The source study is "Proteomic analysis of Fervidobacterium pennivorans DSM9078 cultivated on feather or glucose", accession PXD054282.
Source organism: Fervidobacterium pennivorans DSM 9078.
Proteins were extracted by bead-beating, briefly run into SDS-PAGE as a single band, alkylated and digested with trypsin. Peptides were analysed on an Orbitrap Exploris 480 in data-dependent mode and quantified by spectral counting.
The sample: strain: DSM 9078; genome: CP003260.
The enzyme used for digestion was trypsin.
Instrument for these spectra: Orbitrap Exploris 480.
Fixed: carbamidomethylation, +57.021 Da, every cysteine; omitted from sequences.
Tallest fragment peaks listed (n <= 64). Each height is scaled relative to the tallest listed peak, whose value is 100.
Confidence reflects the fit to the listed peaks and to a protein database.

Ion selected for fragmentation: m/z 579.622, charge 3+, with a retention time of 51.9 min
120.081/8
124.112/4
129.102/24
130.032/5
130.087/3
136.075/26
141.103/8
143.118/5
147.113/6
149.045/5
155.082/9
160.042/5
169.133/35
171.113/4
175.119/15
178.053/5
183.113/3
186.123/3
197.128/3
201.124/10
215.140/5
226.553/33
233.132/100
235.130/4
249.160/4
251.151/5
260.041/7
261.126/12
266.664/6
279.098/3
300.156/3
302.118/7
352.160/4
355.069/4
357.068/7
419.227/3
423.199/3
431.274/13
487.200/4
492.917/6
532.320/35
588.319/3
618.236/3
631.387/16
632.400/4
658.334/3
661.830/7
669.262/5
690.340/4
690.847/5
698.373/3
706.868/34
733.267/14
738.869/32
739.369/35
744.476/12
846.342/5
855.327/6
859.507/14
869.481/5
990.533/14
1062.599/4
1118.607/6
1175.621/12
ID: M[Oxidation]IPGM[Oxidation]GGAMDLVTGAKR
Probability correct: 99%
Modified residues: oxidation on M1 and oxidation on M5
Theoretical neutral mass: 1735.8419 Da
Species: Fervidobacterium pennivorans
Order taken from the database: M1-I2, G7-A8, G14-K16
Marked peaks: 155.082: internal PG, 175.119: y1, 183.113: internal VT-H2O, 197.128: b2-CH4SO, 201.124: internal VT, 233.132: a2, 261.126: b2, 266.664: y5++, 302.118: internal PGM[Oxidation], 431.274: y4, 487.200: internal PGM[Oxidation]GGA, 492.917: y15+++, 532.320: y5, 588.319: y12++, 631.387: y6, 661.830: y13++, 690.340: y14++, 690.847: y14++ iso1, 706.868: y15-CH4SO++, 738.869: y15++, 739.369: y15++ iso1, 744.476: y7, 859.507: y8, 990.533: y9, 1118.607: y11, 1175.621: y12